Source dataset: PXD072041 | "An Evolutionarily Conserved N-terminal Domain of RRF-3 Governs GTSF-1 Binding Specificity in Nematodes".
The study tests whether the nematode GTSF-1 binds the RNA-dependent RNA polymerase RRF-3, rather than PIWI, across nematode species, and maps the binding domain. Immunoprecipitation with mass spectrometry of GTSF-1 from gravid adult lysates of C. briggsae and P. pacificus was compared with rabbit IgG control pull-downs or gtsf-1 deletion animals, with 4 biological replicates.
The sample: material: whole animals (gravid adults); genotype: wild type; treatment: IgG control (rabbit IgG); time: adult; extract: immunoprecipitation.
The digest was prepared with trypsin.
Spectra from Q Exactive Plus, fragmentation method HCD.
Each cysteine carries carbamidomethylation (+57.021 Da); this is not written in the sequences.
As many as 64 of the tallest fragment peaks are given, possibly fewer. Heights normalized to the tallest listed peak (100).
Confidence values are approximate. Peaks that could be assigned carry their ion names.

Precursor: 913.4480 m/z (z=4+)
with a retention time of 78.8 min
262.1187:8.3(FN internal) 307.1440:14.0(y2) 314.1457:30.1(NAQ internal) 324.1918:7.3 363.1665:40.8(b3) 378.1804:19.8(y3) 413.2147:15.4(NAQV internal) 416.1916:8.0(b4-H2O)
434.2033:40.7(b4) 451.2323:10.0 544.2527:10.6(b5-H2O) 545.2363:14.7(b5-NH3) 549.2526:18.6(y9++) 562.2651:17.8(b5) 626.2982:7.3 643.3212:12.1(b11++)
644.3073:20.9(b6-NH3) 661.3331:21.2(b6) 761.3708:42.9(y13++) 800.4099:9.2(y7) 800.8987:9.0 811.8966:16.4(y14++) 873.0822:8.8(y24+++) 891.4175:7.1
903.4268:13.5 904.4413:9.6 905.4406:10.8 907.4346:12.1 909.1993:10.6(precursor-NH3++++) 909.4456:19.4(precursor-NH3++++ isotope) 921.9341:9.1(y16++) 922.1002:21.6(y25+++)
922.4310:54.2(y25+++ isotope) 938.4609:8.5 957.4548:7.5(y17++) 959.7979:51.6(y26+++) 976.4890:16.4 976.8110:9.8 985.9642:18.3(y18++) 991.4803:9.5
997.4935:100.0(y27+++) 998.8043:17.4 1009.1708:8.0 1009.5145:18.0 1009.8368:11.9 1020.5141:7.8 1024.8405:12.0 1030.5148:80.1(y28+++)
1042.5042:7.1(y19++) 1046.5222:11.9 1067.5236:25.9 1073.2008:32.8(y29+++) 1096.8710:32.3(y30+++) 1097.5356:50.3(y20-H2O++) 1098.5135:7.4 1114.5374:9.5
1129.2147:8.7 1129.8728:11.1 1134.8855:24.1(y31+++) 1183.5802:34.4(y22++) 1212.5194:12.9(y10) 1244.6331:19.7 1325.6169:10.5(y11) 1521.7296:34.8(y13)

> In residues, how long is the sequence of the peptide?
Length: 33 residues.

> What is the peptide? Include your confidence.
TFNAQVIIM(ox)NHPGQIGAGYTPVLDCHTAHIACK
Conf.: near certain
Runners-up: -

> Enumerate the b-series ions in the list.
b3, b4, b5, b6 and b11.

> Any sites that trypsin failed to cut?
The peptide contains none.